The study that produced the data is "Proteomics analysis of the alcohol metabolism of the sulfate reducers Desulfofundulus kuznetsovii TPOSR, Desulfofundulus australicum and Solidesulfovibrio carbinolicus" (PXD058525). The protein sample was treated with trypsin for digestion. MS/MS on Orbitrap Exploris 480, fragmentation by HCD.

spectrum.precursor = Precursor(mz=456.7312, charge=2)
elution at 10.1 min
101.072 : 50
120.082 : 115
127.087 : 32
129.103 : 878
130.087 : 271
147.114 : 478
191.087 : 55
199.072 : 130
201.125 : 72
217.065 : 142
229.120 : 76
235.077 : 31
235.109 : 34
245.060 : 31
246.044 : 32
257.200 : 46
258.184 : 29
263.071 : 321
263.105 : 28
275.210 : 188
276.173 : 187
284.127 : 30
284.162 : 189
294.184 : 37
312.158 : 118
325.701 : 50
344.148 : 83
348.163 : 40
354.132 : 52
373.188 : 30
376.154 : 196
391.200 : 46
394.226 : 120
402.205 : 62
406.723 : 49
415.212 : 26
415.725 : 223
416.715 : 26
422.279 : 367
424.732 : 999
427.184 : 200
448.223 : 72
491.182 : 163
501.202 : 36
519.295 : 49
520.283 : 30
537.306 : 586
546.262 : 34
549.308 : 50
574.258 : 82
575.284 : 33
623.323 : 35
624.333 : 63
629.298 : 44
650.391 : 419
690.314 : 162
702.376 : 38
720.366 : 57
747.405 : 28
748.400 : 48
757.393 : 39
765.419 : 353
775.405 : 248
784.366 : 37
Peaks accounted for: 147.114 y(1) | 275.210 y(2) | 422.279 y(3) | 537.306 y(4) | 650.391 y(5) | 325.701 y(5)(2+) | 765.419 y(6) | 263.071 b(2) | 376.154 b(3) | 491.182 b(4) | 129.103 y(1)-H2O | 130.087 y(1)-NH3 | 257.200 y(2)-H2O | 258.184 y(2)-NH3 | 519.295 y(4)-H2O | 520.283 y(4)-NH3 | 747.405 y(6)-H2O | 199.072 b(2)-CH4SO | 245.060 b(2)-H2O | 312.158 b(3)-CH4SO | 427.184 b(4)-CH4SO | 574.258 b(5)-CH4SO | 235.077 a(2) | 348.163 a(3) | 424.732 precursor-CH4SO(2+) | 448.223 precursor-NH3(2+) | 201.125 internal-DI-CO | 229.120 internal-DI | 235.109 internal-DF-CO | 263.105 internal-DF | 276.173 internal-FK | 344.148 internal-DID | 391.200 internal-DFK | 120.082 F immonium
Sequences that fit:
1. M[Oxidation]DIDFKK | 0.99
Modifications: oxidation on M1
Explained intensity: 77%
Backbone bonds with an ion: 6 of 6
Source protein: Hsp20/alpha crystallin family protein (C3Y92_06030, A0A4V0YQM5)
Residues: 1-7
Order not fixed by the main ion series: none